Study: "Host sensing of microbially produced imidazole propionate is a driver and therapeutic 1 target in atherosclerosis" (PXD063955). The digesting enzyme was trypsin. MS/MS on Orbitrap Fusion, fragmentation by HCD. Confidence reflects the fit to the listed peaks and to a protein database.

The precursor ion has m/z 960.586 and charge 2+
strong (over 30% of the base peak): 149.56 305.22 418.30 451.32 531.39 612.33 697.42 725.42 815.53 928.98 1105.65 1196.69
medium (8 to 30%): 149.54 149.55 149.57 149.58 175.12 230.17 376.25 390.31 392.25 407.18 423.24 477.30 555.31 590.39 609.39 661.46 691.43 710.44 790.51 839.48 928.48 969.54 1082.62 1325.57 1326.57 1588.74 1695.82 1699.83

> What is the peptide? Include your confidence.
* (tmtpro)-ATLTVSLDPGPLK(tmtpro)	0.99

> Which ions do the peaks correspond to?
y1+: 451.32
y3+: 661.46
y5+: 815.53
b1+: 376.25
b2+: 477.30
b3+: 590.39
b4+: 691.43
b5+: 790.51
b8+: 1105.65
intact tag: 305.22
Likely co-fragmented peptide: (tmtpro)-SYGIPFIETSAK(tmtpro), charge 2, m/z 961.04; its peaks: b2+ 555.31, y3+ 609.39, b3+ 612.33, y4+ 710.44, b4+ 725.42, y5+ 839.48, b6+ 969.54, b7+ 1082.62, y8+ 1196.69